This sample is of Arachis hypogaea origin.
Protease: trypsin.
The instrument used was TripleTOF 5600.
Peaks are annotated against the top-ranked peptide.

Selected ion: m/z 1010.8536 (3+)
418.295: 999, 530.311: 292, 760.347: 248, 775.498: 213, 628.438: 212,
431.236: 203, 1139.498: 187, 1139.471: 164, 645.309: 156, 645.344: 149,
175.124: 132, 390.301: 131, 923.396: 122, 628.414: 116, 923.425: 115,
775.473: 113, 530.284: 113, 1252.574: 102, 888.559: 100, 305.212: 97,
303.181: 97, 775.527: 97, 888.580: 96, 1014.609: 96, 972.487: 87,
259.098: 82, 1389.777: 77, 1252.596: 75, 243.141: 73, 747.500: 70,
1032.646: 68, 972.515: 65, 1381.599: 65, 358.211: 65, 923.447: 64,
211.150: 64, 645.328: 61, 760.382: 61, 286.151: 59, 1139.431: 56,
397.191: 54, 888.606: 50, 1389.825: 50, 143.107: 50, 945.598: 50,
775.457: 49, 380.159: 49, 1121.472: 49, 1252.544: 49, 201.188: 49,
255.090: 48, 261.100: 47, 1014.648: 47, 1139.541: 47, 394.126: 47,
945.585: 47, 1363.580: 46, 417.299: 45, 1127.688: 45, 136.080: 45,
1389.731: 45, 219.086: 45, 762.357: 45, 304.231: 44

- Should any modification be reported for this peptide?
  Yes. What should be reported: an iTRAQ 8-plex tag on the N-terminus.

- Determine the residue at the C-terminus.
  Arginine, R.

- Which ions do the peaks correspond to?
  303.181: y2; 431.236: y3; 530.311: y4; 645.328: y5; 760.347: y6; 923.425: y7; 1139.498: y9; 1252.574: y10; 1381.599: y11; 418.295: b1; 628.438: b3; 775.498: b4; 888.580: b5; 945.598: b6; 1032.646: b7; 1389.777: b10; 286.151: y2-17; 1121.472: y9-18; 1014.648: b7-18; 390.301: a1; 747.500: a4; 358.211: internal PLF; 394.126: internal YDD; 305.212: cleaved tag

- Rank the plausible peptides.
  {"(+304.21)-LPLFLGSLEDMEELESYDDVQQR": "99%"}

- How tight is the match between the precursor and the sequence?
  m/z (calc) = 1010.8355; error = +17.9 ppm.

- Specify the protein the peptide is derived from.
  fructose-bisphosphatase (Ahy_B03g063337, A0A444ZWW0), residues 313 to 335.

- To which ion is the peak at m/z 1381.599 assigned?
  At m/z 1381.599 the ion is y11, which denotes the last 11 residues (ELESYDDVQQR), charge 1+.